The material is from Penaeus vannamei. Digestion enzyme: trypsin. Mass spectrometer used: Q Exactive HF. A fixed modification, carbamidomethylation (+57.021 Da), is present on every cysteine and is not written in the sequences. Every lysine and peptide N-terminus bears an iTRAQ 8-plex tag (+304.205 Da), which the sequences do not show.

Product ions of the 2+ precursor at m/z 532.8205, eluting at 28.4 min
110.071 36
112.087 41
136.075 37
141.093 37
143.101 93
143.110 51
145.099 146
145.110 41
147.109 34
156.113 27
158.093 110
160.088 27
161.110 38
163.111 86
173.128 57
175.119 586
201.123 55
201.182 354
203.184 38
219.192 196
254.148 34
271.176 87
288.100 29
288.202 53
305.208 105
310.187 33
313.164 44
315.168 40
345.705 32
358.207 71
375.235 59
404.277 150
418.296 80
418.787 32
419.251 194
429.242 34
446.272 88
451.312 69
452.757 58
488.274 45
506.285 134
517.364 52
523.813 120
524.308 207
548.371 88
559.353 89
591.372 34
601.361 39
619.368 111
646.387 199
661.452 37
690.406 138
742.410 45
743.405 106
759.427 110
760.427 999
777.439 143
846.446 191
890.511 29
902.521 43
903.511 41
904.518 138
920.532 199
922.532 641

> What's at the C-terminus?
It is arginine (R).

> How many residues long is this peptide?
Residue count: 7.

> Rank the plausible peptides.
NSLASLR - good, 95%

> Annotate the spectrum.
112.087 [imm R-17], 158.093 [y1-17], 173.128 [internal SL-28], 175.119 [y1], 201.123 [internal SL], 271.176 [y2-17], 288.202 [y2], 358.207 [y3-17], 375.235 [y3], 419.251 [b1], 429.242 [y4-17], 446.272 [y4], 488.274 [b2-18], 506.285 [b2], 523.813 [precursor-18^2], 524.308 [precursor-17^2], 559.353 [y5], 591.372 [a3], 601.361 [b3-18], 619.368 [b3], 646.387 [y6], 690.406 [b4], 759.427 [b5-18], 777.439 [b5], 890.511 [b6]

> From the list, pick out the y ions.
y1, y2, y3, y4, y5 and y6.

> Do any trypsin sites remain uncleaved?
No missed cleavages.

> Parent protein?
Putative neprilysin-11-like (C7M84_011761, A0A3R7SPS7), residues 341 to 347 (shared; other genes: 1).